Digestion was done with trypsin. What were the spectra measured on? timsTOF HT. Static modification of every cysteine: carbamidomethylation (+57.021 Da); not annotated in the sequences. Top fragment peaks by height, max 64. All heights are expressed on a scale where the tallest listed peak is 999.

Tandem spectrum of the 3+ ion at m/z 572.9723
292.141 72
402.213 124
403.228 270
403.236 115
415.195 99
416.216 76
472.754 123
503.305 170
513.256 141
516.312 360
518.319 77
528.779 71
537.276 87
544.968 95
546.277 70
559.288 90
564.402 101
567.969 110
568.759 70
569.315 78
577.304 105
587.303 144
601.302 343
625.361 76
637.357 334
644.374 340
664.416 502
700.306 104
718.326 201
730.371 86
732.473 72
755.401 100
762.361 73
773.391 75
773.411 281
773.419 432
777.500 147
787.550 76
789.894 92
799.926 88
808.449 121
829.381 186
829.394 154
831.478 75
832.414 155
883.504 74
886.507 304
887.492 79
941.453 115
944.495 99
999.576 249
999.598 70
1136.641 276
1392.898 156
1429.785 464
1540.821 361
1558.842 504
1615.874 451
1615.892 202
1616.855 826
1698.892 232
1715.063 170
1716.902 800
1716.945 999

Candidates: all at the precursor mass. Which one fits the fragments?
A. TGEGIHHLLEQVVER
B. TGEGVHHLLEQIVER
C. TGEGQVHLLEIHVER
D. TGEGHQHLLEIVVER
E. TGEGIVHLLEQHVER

(B)
Matched fragment ions of the b and y series: 4 for A, 17 for B, 4 for C, 4 for D and 4 for E.

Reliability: 99%
Matched peaks: 403.228 [y3+], 416.216 [b8++], 472.754 [b9++], 516.312 [y4+], 537.276 [b10++], 601.302 [b11++], 637.357 [y10++], 644.374 [y5+], 700.306 [b7-H2O+], 718.326 [b7+], 755.401 [y6-H2O+], 773.411 [y6+], 799.926 [y14-NH3++], 886.507 [y7+], 944.495 [b9+], 999.576 [y8+], 1136.641 [y9+], 1429.785 [y12+], 1540.821 [y13-H2O+], 1558.842 [y13+], 1615.874 [y14+], 1716.902 [p+]